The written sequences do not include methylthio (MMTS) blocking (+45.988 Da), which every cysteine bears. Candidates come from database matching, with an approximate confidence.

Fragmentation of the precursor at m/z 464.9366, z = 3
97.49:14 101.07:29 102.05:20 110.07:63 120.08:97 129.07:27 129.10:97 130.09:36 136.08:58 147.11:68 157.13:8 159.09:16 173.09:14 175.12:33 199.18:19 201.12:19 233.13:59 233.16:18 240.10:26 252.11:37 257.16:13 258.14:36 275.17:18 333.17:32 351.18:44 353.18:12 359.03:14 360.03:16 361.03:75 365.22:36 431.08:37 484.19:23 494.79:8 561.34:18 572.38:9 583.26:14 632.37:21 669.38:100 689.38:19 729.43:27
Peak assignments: 147.11 y1+ +K, 275.17 y2+ +Q, 572.38 y5+ +AIL, 129.10 y1-H2O+, 130.09 y1-NH3+, 257.16 y2-H2O+, 258.14 y2-NH3+, 240.10 b2-NH3+, 353.18 b3-NH3+, 101.07 a1+, 110.07 imm H
Best hit: QQLLSNHAILQK (probable, 90%)
PTMs: none
Theoretical neutral mass: 1391.7885 Da
Error: -0.4 ppm
Source protein: t-SNARE VTI1 (VTI1, Q04338)
Species: Saccharomyces cerevisiae
Residues whose order the peaks leave open: Q1-H7, A8-L10

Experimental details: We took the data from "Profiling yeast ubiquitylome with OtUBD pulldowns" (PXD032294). The sample was obtained from Saccharomyces cerevisiae. Sample details: material: whole cell lysate, affinity pulldown eluate; medium: YPD; time: mid-exponential phase. Peptides were produced with trypsin as the protease. Instrument: Q Exactive.